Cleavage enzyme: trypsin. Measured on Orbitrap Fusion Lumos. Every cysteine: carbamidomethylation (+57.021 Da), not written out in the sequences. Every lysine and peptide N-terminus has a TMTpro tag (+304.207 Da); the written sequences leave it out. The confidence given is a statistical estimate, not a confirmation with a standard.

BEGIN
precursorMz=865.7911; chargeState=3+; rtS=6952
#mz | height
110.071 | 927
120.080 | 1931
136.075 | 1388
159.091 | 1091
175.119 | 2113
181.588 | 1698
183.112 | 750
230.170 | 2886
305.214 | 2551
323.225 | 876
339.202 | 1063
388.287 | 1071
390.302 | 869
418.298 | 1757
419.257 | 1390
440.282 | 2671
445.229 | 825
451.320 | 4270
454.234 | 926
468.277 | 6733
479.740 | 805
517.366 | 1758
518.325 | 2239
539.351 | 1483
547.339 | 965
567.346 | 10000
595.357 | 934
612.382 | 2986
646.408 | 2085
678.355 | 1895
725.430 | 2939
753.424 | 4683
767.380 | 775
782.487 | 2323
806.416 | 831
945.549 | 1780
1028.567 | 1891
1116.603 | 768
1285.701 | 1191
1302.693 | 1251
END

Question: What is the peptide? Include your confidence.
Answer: NVCQTCLLDLEYGLPIQVR
How sure: very high

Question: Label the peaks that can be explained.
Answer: 612.382 = y5 | 305.214 = tag ion | 782.487 = y7 | 518.325 = b2 | 175.119 = y1 | 678.355 = b3 | 945.549 = y8 | 419.257 = b1 | 136.075 = Imm-Y | 1302.693 = y11 | 339.202 = PIQ internal | 595.357 = y5-NH3 | 806.416 = b4

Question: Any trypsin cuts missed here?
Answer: No missed sites.

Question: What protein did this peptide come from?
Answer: Pre-mRNA-splicing factor RBM22 (Rbm22, Q8BHS3), residues 79 to 97.

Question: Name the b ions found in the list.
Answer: b1, b2, b3 and b4.